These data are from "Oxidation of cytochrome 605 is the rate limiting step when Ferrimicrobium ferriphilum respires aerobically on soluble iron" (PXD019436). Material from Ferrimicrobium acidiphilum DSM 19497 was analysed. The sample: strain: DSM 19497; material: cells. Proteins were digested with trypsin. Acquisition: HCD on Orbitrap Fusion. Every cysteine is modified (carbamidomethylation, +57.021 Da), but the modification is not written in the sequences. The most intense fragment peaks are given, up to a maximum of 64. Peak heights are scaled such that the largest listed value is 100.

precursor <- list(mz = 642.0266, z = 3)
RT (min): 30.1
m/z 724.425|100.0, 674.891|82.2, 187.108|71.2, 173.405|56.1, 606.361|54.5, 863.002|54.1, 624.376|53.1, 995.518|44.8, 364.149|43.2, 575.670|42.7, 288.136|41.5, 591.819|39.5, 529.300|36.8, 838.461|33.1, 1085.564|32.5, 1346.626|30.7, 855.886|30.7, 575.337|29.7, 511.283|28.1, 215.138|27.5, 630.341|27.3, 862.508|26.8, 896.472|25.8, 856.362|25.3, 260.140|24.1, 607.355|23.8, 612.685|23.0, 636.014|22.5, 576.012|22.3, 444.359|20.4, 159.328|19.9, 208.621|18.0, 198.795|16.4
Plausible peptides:
1. AEYIVHTLLPDREVIR - 90%
Modifications: none | Theoretical neutral mass: 1923.0578 Da | Mass error: +0.1 ppm | Share of listed intensity explained: 29% | Source protein: Cobalt-precorrin-2 C(20)-methyltransferase (cbiL, A0A0D8FVT0) | Protein's organism: Ferrimicrobium acidiphilum | Measured neutral mass: 1923.058 Da | Order not shown by the fragments: A1-E2, T7-R16
Annotated peaks:
m/z 724.425|100.0 y12^2, 674.891|82.2 y11^2, 187.108|71.2 none, 173.405|56.1 none, 606.361|54.5 y10^2, 863.002|54.1 none, 624.376|53.1 none, 995.518|44.8 none, 364.149|43.2 b3, 575.670|42.7 y14^3 M+1, 288.136|41.5 none, 591.819|39.5 none, 529.300|36.8 none, 838.461|33.1 none, 1085.564|32.5 none, 1346.626|30.7 none, 855.886|30.7 none, 575.337|29.7 y14^3, 511.283|28.1 none, 215.138|27.5 none, 630.341|27.3 none, 862.508|26.8 none, 896.472|25.8 none, 856.362|25.3 none, 260.140|24.1 none, 607.355|23.8 none, 612.685|23.0 none, 636.014|22.5 none, 576.012|22.3 none, 444.359|20.4 none, 159.328|19.9 none, 208.621|18.0 none, 198.795|16.4 none